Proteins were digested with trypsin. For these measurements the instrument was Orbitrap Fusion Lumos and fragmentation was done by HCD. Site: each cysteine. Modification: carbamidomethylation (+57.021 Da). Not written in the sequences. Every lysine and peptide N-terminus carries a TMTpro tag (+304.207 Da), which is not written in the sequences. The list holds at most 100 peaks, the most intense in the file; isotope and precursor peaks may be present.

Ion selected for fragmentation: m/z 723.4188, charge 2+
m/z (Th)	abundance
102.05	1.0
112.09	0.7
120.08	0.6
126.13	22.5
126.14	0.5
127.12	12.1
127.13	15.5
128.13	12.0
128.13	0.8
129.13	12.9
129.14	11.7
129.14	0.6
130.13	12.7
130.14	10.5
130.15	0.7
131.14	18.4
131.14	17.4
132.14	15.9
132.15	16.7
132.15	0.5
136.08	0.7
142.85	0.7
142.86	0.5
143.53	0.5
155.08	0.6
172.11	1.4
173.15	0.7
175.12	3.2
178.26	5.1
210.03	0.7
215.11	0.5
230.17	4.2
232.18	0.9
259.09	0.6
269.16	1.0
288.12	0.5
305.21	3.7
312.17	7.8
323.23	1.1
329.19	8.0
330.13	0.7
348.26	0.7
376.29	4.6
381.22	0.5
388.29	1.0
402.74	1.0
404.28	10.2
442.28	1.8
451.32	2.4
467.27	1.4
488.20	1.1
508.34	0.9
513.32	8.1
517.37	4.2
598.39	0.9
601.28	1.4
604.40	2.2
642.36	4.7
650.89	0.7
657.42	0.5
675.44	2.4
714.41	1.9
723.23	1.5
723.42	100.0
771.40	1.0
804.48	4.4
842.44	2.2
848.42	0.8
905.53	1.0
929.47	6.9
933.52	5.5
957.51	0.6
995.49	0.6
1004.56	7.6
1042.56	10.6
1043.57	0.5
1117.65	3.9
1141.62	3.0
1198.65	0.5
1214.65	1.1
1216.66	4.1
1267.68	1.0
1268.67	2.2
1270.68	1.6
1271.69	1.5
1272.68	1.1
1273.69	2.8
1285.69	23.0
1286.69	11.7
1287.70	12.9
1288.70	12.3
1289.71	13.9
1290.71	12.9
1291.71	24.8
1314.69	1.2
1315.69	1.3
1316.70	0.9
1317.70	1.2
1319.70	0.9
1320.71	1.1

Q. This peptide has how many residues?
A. Its length is 11 residues.

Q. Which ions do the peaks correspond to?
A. y1 +R (175.12) | y3 +PG (329.19) | y4 +L (442.28) | y5 +A (513.32) | y6 +E (642.36) | y7 +E (771.40) | y8 +A (842.44) | y9 +S (929.47) | y10 +I (1042.56) | b1 +V (404.28) | b2 +I (517.37) | b3 +S (604.40) | b4 +A (675.44) | b5 +E (804.48) | b6 +E (933.52) | b7 +A (1004.56) | b8 +L (1117.65) | y2-NH3 (215.11) | y3-NH3 (312.17) | b4-H2O (657.42) | a1 (376.29) | a6 (905.53) | parent-H2O^2 (714.41) | parent^2 (723.42) | PG internal (155.08) | EE internal (259.09) | SAE internal (288.12) | AEE internal (330.13) | E immonium (102.05) | R-NH3 immonium (112.09) | whole tag (305.21) | reporter ion (126.13) | reporter ion (126.14) | reporter ion (127.12) | reporter ion (127.13) | reporter ion (128.13) | reporter ion (128.13) | reporter ion (129.13) | reporter ion (129.14) | reporter ion (129.14) | reporter ion (130.13) | reporter ion (130.14) | reporter ion (130.15) | reporter ion (131.14) | reporter ion (131.14) | reporter ion (132.14) | reporter ion (132.15) | reporter ion (132.15)

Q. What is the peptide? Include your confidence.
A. VISAEEALPGR, probability 99%

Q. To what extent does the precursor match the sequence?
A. The calculated m/z comes out at 723.4178, for an error of +1.4 ppm.

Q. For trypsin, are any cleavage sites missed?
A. None present.

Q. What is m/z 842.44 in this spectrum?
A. The peak at m/z 842.44 comes from y8, that is, the last 8 residues (AEEALPGR), charge 1+.